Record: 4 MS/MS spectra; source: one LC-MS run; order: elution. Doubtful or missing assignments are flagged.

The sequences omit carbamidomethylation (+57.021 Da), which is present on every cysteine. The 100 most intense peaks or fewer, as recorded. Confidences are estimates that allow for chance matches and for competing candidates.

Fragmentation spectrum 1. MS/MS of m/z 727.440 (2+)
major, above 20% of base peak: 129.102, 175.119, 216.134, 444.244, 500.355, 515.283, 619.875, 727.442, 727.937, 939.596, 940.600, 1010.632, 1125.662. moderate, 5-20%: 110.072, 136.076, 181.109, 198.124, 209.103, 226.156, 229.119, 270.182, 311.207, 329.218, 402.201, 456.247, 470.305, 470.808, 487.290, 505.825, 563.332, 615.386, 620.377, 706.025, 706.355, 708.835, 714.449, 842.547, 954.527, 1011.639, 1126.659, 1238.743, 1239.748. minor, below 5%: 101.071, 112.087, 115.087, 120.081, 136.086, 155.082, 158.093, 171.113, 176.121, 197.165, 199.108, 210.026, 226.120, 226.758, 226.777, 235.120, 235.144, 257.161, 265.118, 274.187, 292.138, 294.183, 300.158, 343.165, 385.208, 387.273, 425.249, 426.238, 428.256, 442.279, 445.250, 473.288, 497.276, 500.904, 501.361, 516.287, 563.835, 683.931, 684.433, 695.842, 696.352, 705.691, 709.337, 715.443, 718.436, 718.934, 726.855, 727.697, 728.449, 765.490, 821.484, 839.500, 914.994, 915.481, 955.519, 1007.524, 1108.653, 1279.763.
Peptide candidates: unknown

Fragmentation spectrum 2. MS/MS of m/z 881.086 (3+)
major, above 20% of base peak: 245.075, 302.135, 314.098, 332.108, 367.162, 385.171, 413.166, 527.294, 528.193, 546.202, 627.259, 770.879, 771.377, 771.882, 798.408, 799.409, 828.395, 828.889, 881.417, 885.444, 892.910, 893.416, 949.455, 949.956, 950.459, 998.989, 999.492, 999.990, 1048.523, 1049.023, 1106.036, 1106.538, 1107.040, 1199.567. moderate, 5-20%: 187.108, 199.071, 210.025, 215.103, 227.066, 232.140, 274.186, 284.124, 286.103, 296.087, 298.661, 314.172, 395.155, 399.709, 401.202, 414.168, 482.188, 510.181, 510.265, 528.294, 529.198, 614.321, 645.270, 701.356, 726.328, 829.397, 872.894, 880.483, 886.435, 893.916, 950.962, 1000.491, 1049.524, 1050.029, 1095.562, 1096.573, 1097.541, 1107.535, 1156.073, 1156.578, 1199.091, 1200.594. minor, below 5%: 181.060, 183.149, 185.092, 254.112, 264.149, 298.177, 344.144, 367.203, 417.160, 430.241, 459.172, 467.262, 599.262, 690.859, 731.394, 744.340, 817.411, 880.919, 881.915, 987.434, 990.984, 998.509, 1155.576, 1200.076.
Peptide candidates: unidentified

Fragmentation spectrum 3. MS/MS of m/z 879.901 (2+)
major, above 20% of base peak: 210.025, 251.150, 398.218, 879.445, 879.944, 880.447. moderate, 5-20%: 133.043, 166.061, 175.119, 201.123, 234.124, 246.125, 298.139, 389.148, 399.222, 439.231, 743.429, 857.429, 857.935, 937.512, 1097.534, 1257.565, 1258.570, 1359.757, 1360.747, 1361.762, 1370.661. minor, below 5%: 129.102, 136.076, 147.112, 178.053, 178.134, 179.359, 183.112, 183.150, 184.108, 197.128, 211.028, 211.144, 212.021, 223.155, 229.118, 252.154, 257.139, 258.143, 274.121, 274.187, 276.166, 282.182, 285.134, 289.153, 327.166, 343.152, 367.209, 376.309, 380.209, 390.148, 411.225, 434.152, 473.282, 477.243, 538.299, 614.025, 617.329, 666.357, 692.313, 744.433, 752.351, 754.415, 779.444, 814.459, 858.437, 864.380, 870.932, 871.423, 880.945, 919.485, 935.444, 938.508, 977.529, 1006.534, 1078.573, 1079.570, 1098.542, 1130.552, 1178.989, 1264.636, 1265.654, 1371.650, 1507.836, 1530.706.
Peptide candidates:
1. DICLCCGTLQVYTR (confident)
Mods: only the fixed ones | Molecular formula: C72H119N21O24S3 | Theoretical neutral mass: 1757.7899 Da
Annotated peaks: y10 at 1257.565; imm. C(cam) at 133.043; y3 at 439.231; y9 at 1097.534; y1 at 175.119; b3 at 389.148; a2 at 201.123; y10 iso1 at 1258.570; y8 at 937.512; y11 at 1370.661; y5 at 666.357; y4 at 538.299; b2 at 229.118; y2 at 276.166; y9 iso1 at 1098.542; imm. Y at 136.076; int. CLC at 434.152; y12 at 1530.706; y6 at 779.444; y8 iso1 at 938.508; b3 iso1 at 390.148

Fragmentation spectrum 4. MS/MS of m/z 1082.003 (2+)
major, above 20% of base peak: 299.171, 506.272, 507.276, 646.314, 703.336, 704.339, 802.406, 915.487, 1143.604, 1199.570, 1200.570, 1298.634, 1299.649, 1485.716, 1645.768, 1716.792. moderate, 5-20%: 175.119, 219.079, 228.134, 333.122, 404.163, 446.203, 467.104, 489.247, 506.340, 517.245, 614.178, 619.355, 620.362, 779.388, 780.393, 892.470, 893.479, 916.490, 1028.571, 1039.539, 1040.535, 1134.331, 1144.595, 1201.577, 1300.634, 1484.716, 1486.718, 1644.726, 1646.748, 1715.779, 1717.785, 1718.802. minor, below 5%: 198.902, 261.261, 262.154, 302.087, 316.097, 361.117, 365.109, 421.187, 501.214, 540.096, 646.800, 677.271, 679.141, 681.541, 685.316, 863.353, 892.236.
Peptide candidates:
1. INAM(+15.99)ACWVCFLCLPFSR selected as M+2 (confident)
Mods: oxidation on M4 | Molecular formula: C96H145N25O24S4 | Theoretical neutral mass: 2159.9777 Da
Annotated peaks: y4 at 506.272; y9 at 1199.570; y9 iso1 at 1200.570; y10 iso1 at 1299.649; y11 iso1 at 1485.716; y4 iso1 at 507.276; b3 at 299.171; y10 at 1298.634; y13 iso1 at 1716.792; y6 at 779.388; y11 at 1484.716; b2 at 228.134; y5 at 619.355; y1 at 175.119; y8 at 1039.539; y7 at 892.470; y13 at 1715.779; y9 iso2 at 1201.577; int. NAM(+15.99) at 333.122; int. AM(+15.99) at 219.079; y8 iso1 at 1040.535; y13 iso2 at 1717.785; y7 iso1 at 893.479; y11 iso2 at 1486.718; int. NAM(+15.99)A at 404.163; y6 iso1 at 780.393; y4-NH3 at 489.247; b4 at 446.203; y13 iso3 at 1718.802; y5 iso1 at 620.362; b5 at 517.245; b6 at 677.271; b7 at 863.353; int. CFL at 421.187; y2 at 262.154

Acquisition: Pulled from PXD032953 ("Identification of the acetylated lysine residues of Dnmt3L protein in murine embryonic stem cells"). The sample derives from Mus musculus. FLAG-Dnmt3L immunoprecipitation from mouse ES cells; SDS-PAGE band near 50 kDa excised, reduced, alkylated, trypsin/LysC in-gel digest; nano-LC C18 200 min gradient; Q Exactive Plus DDA top 20, HCD. Sample details: strain: embryonic stem cells; material: FLAG immunoprecipitate, gel band near 50 kDa; extract: anti-FLAG immunoprecipitation, in-gel trypsin/LysC digest. Proteolysis: trypsin.